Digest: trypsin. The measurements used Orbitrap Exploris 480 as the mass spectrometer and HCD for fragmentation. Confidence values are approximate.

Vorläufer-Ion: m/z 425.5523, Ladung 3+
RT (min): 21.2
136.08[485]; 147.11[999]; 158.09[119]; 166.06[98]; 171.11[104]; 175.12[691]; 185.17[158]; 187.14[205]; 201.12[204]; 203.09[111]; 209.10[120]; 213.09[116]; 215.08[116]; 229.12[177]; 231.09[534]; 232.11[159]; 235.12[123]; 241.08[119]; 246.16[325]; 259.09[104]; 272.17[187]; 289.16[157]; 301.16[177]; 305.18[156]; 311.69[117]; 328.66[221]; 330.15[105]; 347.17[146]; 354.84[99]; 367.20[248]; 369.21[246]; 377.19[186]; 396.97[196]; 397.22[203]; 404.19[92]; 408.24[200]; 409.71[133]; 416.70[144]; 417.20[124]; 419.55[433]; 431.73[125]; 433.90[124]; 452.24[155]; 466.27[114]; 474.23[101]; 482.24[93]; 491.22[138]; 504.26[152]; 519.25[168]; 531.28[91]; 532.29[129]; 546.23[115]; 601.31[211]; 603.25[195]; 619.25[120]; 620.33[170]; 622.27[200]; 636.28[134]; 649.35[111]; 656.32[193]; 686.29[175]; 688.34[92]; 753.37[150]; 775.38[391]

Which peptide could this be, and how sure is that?
EELKSSPHGYK
Estimated probability: 99%

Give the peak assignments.
136.08: immonium Y; 147.11: y1+; 241.08: b2-H2O+; 259.09: b2+; 301.16: y5++; 328.66: b6-H2O++; 367.20: y3+; 377.19: b7-H2O++; 419.55: prec-H2O+++; 452.24: y8++; 474.23: b9-H2O++; 504.26: y4+; 601.31: y5+; 656.32: b6-H2O+; 688.34: y6+; 753.37: b7-H2O+; 775.38: y7+

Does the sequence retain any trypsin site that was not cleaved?
1 found, after K4.

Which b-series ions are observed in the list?
b2.

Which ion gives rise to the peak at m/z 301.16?
The ion y5++ gives the peak at m/z 301.16; it corresponds to the last 5 residues (PHGYK), charge 2+.